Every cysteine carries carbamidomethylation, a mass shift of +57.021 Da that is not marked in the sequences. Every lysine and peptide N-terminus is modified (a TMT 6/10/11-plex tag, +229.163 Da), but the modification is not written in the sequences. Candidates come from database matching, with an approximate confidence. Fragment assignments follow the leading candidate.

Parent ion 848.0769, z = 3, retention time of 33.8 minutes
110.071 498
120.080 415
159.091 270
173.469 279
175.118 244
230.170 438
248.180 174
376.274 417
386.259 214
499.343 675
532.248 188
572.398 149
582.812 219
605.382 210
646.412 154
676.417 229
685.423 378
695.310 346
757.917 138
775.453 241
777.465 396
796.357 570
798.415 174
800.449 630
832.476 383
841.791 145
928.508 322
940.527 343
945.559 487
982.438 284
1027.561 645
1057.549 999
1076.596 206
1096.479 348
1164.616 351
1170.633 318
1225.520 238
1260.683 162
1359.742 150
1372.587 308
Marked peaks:
ion	m/z
y1 +R	175.118
y4 +NQD	532.248
y5 +Y	695.310
y6 +T	796.357
y7 +W	982.438
y8 +N	1096.479
y9 +E	1225.520
y10 +F	1372.587
b2 +GV	386.259
b3 +I	499.343
b4 +W	685.423
b5 +D	800.449
b6 +Q	928.508
b7 +E	1057.549
b8 +I	1170.633
imm(F)	120.080
imm(W)	159.091
intact tag	230.170
Peptide call: GVIWDQEIFENWTYNQDR
Confidence in the match: 99%
Formula: C113[13C]4H165N28[15N]O35; Precursor error: -1.5 ppm; Matched intensity: 54%; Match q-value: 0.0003; Protein's organism: Chaetomium thermophilum; Order taken from the database: G1-V2, N15-D17
Probable second peptide in the scan: FGIVEGLMTTVHSYTATQK, charge 3, m/z 847.80; its peaks: y1 376.274, y3 605.382, b4 646.412, y4 676.417, b5 775.453, y5 777.465, b6 832.476, y6 940.527, b7 945.559, y7 1027.561, b8 1076.596, y8 1164.616

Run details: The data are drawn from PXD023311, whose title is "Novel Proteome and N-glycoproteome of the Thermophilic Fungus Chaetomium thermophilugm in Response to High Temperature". The sample is from Thermochaetoides thermophila. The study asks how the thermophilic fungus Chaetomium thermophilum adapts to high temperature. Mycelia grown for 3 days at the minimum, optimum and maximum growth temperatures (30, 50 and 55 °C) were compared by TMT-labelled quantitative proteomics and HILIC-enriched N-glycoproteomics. Sample details: strain: CGMCC 3.17990; material: mycelium; medium: CCM medium; time: 3 days growth; temperature: 30, 50 and 55 °C mixed in one TMT set; fraction: 17. The peptides come from proteins digested with trypsin. Acquisition details: instrument Q Exactive Plus, fragmentation HCD.